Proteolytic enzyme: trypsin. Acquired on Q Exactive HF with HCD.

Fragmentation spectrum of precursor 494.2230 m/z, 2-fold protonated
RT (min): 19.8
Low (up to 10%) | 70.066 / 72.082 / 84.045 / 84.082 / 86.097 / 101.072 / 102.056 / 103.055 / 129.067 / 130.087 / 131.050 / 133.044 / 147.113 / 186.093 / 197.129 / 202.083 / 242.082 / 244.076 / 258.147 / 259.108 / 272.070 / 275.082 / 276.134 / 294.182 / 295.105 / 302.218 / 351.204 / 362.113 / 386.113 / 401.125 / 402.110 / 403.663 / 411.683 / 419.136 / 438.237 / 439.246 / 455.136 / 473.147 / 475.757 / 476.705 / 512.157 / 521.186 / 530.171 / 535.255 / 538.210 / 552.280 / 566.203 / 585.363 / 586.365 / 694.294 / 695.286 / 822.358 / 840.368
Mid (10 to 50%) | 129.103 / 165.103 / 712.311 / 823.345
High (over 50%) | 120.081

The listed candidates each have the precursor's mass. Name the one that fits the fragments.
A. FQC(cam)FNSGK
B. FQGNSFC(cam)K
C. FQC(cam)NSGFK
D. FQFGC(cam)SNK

C - FQC(cam)NSGFK.

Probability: 99%
Peak assignments:
imm(F)	120.08
y6	712.31
y1-H2O	129.10
y7-NH3	823.35
y1	147.11
imm(K-NH3)	84.08
y4	438.24
y7-H2O++	411.68
b2	276.13
y5	552.28
b2-NH3	259.11
y3	351.20
y1-NH3	130.09
y2	294.18
y6-NH3	695.29
y7	840.37
imm(C(cam))	133.04
imm(Q-NH3)	84.05
internal C(cam)N	275.08
b3-NH3	419.14
y5-NH3	535.26
internal C(cam)NS	362.11
imm(Q)	101.07
y6-H2O	694.29
y7-H2O	822.36
internal NS	202.08